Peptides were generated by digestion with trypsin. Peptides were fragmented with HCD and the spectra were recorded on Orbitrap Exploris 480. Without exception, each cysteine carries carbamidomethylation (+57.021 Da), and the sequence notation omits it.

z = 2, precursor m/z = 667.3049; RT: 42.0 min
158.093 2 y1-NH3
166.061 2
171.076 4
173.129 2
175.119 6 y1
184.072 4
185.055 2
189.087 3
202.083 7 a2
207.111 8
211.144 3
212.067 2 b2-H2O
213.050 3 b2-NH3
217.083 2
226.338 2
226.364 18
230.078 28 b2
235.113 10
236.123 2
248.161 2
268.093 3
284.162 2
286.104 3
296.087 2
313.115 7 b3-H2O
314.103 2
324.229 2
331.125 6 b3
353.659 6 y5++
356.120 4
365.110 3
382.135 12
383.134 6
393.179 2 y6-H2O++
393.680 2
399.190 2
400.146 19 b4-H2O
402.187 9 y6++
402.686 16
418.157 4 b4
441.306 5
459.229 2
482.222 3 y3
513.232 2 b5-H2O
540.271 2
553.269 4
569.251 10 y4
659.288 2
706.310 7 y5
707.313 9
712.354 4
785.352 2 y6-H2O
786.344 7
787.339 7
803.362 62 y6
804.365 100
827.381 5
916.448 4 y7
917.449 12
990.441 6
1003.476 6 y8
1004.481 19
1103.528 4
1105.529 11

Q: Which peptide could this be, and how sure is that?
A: NDTSLPHSCFR
Probability correct: 99%